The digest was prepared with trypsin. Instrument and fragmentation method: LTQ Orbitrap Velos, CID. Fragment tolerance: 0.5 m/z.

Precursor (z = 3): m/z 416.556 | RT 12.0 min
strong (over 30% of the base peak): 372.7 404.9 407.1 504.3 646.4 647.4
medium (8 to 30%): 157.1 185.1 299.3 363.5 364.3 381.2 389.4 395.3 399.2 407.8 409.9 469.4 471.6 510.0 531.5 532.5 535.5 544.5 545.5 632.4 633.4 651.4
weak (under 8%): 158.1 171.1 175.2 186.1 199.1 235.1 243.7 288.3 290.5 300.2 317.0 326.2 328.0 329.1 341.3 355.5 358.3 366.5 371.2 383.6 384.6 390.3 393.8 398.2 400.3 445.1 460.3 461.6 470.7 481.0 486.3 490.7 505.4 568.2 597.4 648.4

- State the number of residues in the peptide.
  Its length is 10 residues.

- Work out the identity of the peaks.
  y1-H2O 157.1, y1 175.2, y2 288.3, b5++ 299.3, b3 341.3, b6++ 372.7, b4 469.4, y4-H2O 486.3, y4 504.3, y4 13C 505.4, b5 597.4, y5 651.4

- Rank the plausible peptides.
  RLAQQM[Oxidation]SEIR, probability 99%

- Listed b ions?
  b3, b4, b5 and b6.

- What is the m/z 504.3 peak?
  The peak at m/z 504.3 is the ion y4, which here means the last 4 residues (SEIR), charge 1+.

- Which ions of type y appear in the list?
  y1, y2, y4 and y5.

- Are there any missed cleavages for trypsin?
  1, namely after R1.